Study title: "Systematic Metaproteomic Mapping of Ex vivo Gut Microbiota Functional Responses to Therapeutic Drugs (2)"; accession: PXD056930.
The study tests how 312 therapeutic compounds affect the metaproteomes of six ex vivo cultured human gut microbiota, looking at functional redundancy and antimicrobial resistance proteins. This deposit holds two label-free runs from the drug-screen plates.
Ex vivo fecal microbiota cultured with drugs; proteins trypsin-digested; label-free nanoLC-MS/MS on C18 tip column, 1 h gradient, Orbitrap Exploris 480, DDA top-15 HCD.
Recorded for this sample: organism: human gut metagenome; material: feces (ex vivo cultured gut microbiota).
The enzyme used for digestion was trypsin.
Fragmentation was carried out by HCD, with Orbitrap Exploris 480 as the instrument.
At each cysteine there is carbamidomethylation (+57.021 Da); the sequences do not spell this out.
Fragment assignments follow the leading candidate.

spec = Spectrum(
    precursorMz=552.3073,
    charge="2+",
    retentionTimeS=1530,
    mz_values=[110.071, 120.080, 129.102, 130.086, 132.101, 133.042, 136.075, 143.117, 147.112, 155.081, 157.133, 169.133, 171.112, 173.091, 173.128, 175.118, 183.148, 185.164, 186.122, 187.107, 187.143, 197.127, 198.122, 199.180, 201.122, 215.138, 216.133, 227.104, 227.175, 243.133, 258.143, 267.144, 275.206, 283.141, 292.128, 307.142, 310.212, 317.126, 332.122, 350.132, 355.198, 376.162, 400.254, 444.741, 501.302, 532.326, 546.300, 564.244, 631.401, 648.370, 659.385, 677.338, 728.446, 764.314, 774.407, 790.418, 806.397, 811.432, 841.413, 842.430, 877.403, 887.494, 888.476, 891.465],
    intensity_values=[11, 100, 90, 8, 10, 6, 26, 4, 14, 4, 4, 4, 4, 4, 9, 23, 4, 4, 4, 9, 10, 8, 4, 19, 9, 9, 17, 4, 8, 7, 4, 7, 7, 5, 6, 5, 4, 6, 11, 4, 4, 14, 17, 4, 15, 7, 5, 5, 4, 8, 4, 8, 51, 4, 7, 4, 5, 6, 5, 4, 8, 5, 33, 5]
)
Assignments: 175.118 y1, 532.326 y4, 728.446 y6, 888.476 y7, 444.741 y7^2, 216.133 b2, 376.162 b3, 198.122 b2-18, 310.212 internal PVL, 133.042 imm(C(cam))
Call: SKCPVLMLR, 99%
Chemical formula: C47H86N14O12S2
Calculated mass: 1102.5991 Da
Precursor error: +0.9 ppm
Explained intensity: 22%
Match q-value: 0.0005
Neutral mass: 1102.600 Da
Order not shown by the fragments: S1-K2, P4-V5, L6-L8